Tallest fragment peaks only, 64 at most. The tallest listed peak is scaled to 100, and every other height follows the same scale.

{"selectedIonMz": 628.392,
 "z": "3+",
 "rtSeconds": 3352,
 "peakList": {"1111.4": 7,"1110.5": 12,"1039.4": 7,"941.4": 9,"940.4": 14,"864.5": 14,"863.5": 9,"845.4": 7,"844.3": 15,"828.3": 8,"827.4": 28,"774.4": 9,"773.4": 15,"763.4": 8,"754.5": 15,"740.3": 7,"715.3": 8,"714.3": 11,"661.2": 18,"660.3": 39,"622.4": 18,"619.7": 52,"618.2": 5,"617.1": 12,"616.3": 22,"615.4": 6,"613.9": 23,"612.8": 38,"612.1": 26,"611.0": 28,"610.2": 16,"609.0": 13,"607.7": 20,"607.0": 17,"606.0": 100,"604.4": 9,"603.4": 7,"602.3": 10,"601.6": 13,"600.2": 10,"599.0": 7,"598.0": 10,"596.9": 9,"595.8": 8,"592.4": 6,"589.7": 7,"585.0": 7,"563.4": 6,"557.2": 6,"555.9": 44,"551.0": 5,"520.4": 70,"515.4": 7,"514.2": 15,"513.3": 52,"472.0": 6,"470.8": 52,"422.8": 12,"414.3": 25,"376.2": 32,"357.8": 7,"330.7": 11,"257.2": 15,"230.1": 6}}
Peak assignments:
mz,ion
376.2,y1
513.3,y2
257.2,y2 2+
660.3,y3
330.7,y3 2+
773.4,y4
844.3,y5
422.8,y5 2+
714.3,b5
827.4,b6
414.3,b6 2+
940.4,b7
470.8,b7 2+
1039.4,b8
520.4,b8 2+
1110.5,b9
555.9,b9 2+
612.8,b10 2+
754.5,b12 2+
622.4,parent-H2O 3+
514.2,y2 isotope
661.2,y3 isotope
774.4,y4 isotope
828.3,b6 isotope
845.4,y5 isotope
941.4,b7 isotope
1111.4,b9 isotope
Leading candidate: (+229.16)-DQAIGLLVAIFHK(+229.16) (prob. 0.99)
Molecular formula: C83[13C]8H149N19[15N]2O21
Monoisotopic mass: 1882.1446 Da
Bonds covered: 8 of 12
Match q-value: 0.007
Protein: Protein S100-A6 (S100A6, P06703)

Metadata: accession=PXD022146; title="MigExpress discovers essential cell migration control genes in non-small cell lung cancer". The material is from Homo sapiens. Conditions of this sample: material: cultured cells (cell lysate); medium: RPMI with 10% FBS. Proteins were subjected to digestion with trypsin. These are CID spectra acquired on Orbitrap Fusion Lumos. Fragment tolerance: 0.5 m/z.